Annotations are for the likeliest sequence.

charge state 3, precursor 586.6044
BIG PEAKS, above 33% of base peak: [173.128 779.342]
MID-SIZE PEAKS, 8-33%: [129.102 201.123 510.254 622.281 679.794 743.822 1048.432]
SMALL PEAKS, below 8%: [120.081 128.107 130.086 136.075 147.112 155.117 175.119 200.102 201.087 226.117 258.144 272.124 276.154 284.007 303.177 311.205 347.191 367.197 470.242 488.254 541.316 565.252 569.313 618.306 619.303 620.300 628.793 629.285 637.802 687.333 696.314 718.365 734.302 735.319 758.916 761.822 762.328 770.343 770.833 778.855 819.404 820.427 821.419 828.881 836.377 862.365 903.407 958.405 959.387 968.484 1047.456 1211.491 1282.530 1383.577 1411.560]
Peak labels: 147.112 y1 +K, 276.154 y2 +E, 347.191 y3 +A, 510.254 y4 +Y, 696.314 y6 +AD, 958.405 y8 +FD, 622.281 y10 2+ +ER, 679.794 y11 2+ +N[Deamidated], 743.822 y12 2+ +Q, 779.342 y13 2+ +A, 828.881 y14 2+ +V, 201.123 b2 +TV, 129.102 y1-H2O, 130.086 y1-NH3, 258.144 y2-H2O, 770.343 y13-H2O 2+, 770.833 y13-NH3 2+, 173.128 a2, 200.102 internal-AQ, 201.087 internal-AE, 120.081 Imm-F, 136.075 Imm-Y
Proposed peptides:
* TVAQN[Deamidated]ERFDADYAEK	0.98
PTMs: deamidation on N5 | Formula: C75H112N20O29 | Calculated monoisotopic mass: 1756.7904 Da | Share of listed intensity explained: 71% | Bonds covered: 11 of 14 | Observed mass: 1756.791 Da

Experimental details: Derived from Homo sapiens. Fragmentation by HCD.